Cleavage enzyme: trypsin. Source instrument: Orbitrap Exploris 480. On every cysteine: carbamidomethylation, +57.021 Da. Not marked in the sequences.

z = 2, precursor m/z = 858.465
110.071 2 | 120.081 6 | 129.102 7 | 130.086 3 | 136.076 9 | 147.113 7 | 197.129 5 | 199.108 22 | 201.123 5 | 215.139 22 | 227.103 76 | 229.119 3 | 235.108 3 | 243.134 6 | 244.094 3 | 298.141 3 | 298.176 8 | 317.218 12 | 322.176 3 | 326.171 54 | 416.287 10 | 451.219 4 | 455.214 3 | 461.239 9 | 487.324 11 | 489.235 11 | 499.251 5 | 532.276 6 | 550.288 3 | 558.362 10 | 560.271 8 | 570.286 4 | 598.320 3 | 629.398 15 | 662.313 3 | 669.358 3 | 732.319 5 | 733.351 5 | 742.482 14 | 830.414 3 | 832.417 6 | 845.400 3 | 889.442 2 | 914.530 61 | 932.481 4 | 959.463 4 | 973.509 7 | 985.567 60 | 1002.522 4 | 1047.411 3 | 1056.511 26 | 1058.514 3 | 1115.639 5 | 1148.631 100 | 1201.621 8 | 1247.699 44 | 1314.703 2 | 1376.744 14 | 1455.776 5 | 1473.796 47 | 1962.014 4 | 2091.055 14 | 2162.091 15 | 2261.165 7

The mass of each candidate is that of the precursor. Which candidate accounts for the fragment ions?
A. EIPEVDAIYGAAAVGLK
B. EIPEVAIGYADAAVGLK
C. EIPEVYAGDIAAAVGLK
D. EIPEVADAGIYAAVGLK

EIPEVYAGDIAAAVGLK (C).

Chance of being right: 99%
Ion assignments: y1-H2O = 129.10; y1-NH3 = 130.09; Y immonium = 136.08; y1 = 147.11; int(PE-CO) = 199.11; int(EV-CO) = 201.12; a2 = 215.14; int(PE) = 227.10; int(EV) = 229.12; int(YA) = 235.11; b2 = 243.13; int(AGD) = 244.09; y3 = 317.22; b3-H2O = 322.18; int(PEV) = 326.17; y4 = 416.29; b4-H2O = 451.22; y5 = 487.32; int(PEVY) = 489.24; b5-H2O = 550.29; y6 = 558.36; int(PEVYA) = 560.27; y7 = 629.40; y8 = 742.48; y10 = 914.53; y11 = 985.57; y12 = 1148.63; y13 = 1247.70; y14 = 1376.74; y15-H2O = 1455.78; y15 = 1473.80